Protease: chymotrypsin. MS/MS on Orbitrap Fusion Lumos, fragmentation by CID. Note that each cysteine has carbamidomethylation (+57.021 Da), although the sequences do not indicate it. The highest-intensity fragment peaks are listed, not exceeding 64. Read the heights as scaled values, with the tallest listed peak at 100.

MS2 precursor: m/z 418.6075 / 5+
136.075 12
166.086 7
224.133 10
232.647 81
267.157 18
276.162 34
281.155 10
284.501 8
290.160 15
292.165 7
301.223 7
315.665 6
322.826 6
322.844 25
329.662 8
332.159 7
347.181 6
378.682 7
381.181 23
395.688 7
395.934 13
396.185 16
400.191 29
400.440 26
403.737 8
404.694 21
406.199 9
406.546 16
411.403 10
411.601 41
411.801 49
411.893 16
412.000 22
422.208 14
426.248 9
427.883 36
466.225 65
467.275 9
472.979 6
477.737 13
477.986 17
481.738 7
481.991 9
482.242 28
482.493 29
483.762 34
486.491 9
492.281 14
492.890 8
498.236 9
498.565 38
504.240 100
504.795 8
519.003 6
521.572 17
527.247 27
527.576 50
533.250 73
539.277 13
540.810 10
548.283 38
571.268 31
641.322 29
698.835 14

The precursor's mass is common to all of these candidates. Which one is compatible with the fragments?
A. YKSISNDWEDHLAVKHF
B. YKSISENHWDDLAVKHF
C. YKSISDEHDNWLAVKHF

A, peptide YKSISNDWEDHLAVKHF. Count the b and y ions that match: 17 for A, 6 for B and 6 for C.

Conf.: 99%
Peak labels: 504.24 (y12(3+)); 533.25 (y13(3+)); 466.23 (y11(3+)); 548.28 (y9(2+)); 427.88 (y10(3+)); 483.76 (y8(2+)); 641.32 (y10(2+)); 322.84 (y8(3+)); 404.69 (b7(2+)); 396.19 (b7-17(2+)); 290.16 (b5(2+)); 492.28 (b4); 698.84 (y11(2+)); 539.28 (y9-18(2+)); 136.08 (immonium Y); 281.16 (b5-18(2+)); 426.25 (y7(2+)); 284.50 (y7(3+)); 292.17 (b2); 395.69 (b7-18(2+)); 166.09 (y1); 347.18 (b6(2+))